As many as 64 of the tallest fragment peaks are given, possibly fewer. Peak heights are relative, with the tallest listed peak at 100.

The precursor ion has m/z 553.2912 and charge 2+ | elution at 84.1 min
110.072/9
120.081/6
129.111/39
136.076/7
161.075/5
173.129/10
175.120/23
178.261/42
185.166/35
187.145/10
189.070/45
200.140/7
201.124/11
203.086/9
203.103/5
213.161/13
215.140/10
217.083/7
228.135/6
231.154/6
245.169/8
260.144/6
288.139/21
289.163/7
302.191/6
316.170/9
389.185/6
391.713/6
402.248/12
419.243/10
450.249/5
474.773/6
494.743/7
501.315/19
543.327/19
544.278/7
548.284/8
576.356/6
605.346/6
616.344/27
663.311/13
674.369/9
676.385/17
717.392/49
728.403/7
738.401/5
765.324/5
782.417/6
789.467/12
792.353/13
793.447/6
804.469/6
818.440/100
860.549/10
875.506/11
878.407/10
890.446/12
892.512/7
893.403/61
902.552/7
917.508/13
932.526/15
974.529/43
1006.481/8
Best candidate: MGVTTDVLNR (secure, 99%)
Modifications: none
Formula: C45H80N14O16S
Calculated monoisotopic mass: 1104.5597 Da
Mass error: +7.3 ppm
Share of listed intensity explained: 46%
Protein: Probable FAD-dependent monooxygenase protein (RHE_CH03976, Q2K365)
Residues: 344-353
Organism: Rhizobium etli
Measured neutral mass: 1104.568 Da
Order not fixed by the main ion series: none
Assigned peaks:
175.12: y1
289.16: y2
402.25: y3
501.32: y4
616.34: y5
717.39: y6
818.44: y7
917.51: y8
974.53: y9
189.07: b2
288.14: b3
389.19: b4
450.25: y8-H2O++
161.08: a2
260.14: a3
544.28: p-H2O++
173.13: VT-CO internal
200.14: LN-CO internal
201.12: VT internal
203.10: TT internal
217.08: TD internal
228.14: LN internal
Probable co-eluting peptide: VLTEDEPFR (2+, m/z 553.28): b2 213.16, y3 419.24, y4 548.28, y5 663.31, y6 792.35, y7 893.40, y8 1006.48

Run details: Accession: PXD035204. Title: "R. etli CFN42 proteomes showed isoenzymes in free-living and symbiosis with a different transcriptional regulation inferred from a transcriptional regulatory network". The sample comes from Rhizobium etli CFN 42. Sample conditions: strain: CFN42; material: bacteroids from root nodules; setting: symbiosis with Phaseolus vulgaris; time: 18 days post-inoculation. For digestion, trypsin was used. Fragment spectra were generated by HCD and measured on LTQ.